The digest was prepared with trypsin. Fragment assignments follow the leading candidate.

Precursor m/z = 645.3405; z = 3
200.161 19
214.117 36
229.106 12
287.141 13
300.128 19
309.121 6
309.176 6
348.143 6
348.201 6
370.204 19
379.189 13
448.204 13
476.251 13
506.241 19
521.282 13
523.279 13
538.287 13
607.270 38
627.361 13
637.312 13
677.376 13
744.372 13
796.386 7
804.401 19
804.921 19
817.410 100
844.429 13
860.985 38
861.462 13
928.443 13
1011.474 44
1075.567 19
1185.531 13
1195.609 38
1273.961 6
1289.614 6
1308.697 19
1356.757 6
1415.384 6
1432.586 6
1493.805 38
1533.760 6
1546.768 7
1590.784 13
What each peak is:
mz,ion
607.270,y6+
817.410,y8+
1011.474,y10+
506.241,y10++
1195.609,y12+
1308.697,y13+
1493.805,y16+
804.401,y17++
860.985,y18++
214.117,b2+
1590.784,y17-NH3+
538.287,b6-NH3+
300.128,int. NGGA
348.201,int. HPL
Potential peptides:
1. VNINGGAIALGHPLGASGC[Carbamidomethyl]R (0.90)
Modified residues: carbamidomethylation on C19 | Elemental formula: C81H136N28O25S | Matched intensity: 56% | Bond coverage: 8 of 19 | Neutral mass: 1933.000 Da